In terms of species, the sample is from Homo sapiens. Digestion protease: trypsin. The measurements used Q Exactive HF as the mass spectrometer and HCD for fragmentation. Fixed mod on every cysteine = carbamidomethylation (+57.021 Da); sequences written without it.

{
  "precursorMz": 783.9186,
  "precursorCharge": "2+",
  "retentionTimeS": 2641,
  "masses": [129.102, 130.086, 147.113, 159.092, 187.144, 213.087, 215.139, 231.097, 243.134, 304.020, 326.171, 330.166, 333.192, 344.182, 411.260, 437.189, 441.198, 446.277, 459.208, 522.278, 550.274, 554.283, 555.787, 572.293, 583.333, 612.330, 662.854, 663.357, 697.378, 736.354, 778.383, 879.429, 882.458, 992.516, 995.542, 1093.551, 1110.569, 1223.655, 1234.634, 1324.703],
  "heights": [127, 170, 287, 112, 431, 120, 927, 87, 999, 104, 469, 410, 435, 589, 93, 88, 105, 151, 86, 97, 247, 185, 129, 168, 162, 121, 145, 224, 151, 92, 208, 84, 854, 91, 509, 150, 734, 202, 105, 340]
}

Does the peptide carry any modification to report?
No.

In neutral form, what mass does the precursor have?
It comes to 1565.823 Da, via (m/z − 1.00728) × 2.

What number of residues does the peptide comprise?
13 residues long.

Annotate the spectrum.
y1 +K	147.113
y2 +W	333.192
y3 +L	446.277
y4 +H	583.333
y5 +N	697.378
y7 +GQ	882.458
y8 +L	995.542
y9 +D	1110.569
y9^2	555.787
y10 +L	1223.655
y10^2	612.330
y11 +T	1324.703
y11^2	662.854
b2 +LE	243.134
b3 +T	344.182
b5 +LD	572.293
b11	1234.634
y1-18	129.102
y1-17	130.086
y9-17	1093.551
b3-18	326.171
b5-18	554.283
a2	215.139
internal ET-18	213.087
internal ET	231.097
internal TLD	330.166
internal GQNH	437.189
internal ETLD	459.208
Imm-W	159.092
y11^2 13C	663.357

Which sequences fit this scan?
LETLDLGQNHLWK
Reliability: very strong, 99%
Runners-up: none

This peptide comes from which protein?
Isoform 2 of NACHT, LRR and PYD domains-containing protein 7 (NLRP7, Q8WX94-2), residues 933 to 945.